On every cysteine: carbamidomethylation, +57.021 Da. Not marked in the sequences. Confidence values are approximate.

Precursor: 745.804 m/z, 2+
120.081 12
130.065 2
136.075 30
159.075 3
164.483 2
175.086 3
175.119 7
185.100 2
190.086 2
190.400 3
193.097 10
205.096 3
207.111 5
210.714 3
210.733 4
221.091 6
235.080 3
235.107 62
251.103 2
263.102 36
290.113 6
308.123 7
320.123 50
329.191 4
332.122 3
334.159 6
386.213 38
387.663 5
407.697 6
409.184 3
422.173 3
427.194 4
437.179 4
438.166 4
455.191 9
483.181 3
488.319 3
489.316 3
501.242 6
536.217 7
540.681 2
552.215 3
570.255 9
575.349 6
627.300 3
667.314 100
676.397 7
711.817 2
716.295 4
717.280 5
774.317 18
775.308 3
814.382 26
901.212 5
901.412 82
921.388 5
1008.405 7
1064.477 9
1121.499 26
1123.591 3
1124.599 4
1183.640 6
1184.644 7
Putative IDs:
1. DFGYSFP[Oxidation]CDGPGR (confidence 90%)
Mods: oxidation on P7; Share of listed intensity explained: 47%; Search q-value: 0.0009
Peak annotations:
120.081 12 imm. F
130.065 2 unassigned
136.075 30 imm. Y
159.075 3 unassigned
164.483 2 unassigned
175.086 3 unassigned
175.119 7 y1
185.100 2 unassigned
190.086 2 unassigned
190.400 3 unassigned
193.097 10 internal GY-CO
205.096 3 internal FG
207.111 5 unassigned
210.714 3 unassigned
210.733 4 unassigned
221.091 6 internal GY
235.080 3 unassigned
235.107 62 a2
251.103 2 internal YS
263.102 36 b2
290.113 6 internal GYS-H2O
308.123 7 internal GYS
320.123 50 b3
329.191 4 y3
332.122 3 unassigned
334.159 6 unassigned
386.213 38 y4
387.663 5 y7(2+)
407.697 6 unassigned
409.184 3 unassigned
422.173 3 unassigned
427.194 4 unassigned
437.179 4 unassigned
438.166 4 unassigned
455.191 9 a4
483.181 3 b4
488.319 3 unassigned
489.316 3 unassigned
501.242 6 y5
536.217 7 unassigned
540.681 2 unassigned
552.215 3 b5-H2O
570.255 9 unassigned
575.349 6 unassigned
627.300 3 unassigned
667.314 100 unassigned
676.397 7 unassigned
711.817 2 unassigned
716.295 4 unassigned
717.280 5 b6
774.317 18 y7
775.308 3 unassigned
814.382 26 unassigned
901.212 5 unassigned
901.412 82 unassigned
921.388 5 y8
1008.405 7 y9
1064.477 9 unassigned
1121.499 26 unassigned
1123.591 3 unassigned
1124.599 4 unassigned
1183.640 6 unassigned
1184.644 7 unassigned

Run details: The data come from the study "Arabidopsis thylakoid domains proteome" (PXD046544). Derived from Arabidopsis thaliana. The study maps the protein composition of thylakoid membrane domains (grana, grana margins or connecting domain, curvature, stroma lamellae) in Arabidopsis. Thylakoids were fractionated by digitonin solubilisation and differential centrifugation, and fractions were analysed by shotgun proteomics. The two runs here are a grana and a stroma lamellae fraction. The sample: strain: Col-0; genotype: wild type; material: thylakoid grana fraction. The proteins were cleaved with trypsin. Mass spectrometer: Q Exactive. Fragmentation method: HCD.